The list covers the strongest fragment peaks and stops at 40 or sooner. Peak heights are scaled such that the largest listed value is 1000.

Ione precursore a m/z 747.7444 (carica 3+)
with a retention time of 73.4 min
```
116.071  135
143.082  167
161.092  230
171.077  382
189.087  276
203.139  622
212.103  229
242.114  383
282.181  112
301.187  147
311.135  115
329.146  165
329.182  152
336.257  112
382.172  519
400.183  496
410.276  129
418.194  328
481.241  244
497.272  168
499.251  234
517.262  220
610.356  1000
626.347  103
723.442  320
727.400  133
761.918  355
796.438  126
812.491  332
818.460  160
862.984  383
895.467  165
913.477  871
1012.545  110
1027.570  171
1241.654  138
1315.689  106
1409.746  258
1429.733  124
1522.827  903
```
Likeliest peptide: STASAVPLAKTDTWPKDVGILA
Assignment confidence: 0.90
Mods: none
Precursor mass error: +2.7 ppm
Matched intensity: 56%
Bonds covered: 8 of 21
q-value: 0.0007
Measured neutral mass: 2240.211 Da
Peak assignments:
```
116.071  135 "n/a"
143.082  167 "n/a"
161.092  230 "a2"
171.077  382 "b2-H2O"
189.087  276 "b2"
203.139  622 "y2"
212.103  229 "n/a"
242.114  383 "b3-H2O"
282.181  112 "int. PLA"
301.187  147 "int. AKT"
311.135  115 "n/a"
329.146  165 "b4-H2O"
329.182  152 "int. ASAV"
336.257  112 "n/a"
382.172  519 "n/a"
400.183  496 "b5-H2O"
410.276  129 "int. PLAK"
418.194  328 "b5"
481.241  244 "n/a"
497.272  168 "int. PKDVG"
499.251  234 "b6-H2O"
517.262  220 "b6"
610.356  1000 "int. PKDVGI"
626.347  103 "int. PLAKTD"
723.442  320 "n/a"
727.400  133 "b8"
761.918  355 "n/a"
796.438  126 "n/a"
812.491  332 "y8"
818.460  160 "n/a"
862.984  383 "y16++"
895.467  165 "n/a"
913.477  871 "n/a"
1012.545  110 "n/a"
1027.570  171 "b11"
1241.654  138 "n/a"
1315.689  106 "y12"
1409.746  258 "n/a"
1429.733  124 "b14"
1522.827  903 "n/a"
```

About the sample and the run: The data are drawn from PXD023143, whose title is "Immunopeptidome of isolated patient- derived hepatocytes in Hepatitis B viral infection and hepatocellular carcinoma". The material is from Homo sapiens. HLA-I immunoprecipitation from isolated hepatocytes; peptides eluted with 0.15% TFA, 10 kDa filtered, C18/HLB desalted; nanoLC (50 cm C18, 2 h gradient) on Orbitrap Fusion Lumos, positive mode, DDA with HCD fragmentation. The peptides went into the measurement without being digested by a protease. Run on Orbitrap Fusion Lumos, fragmented with HCD.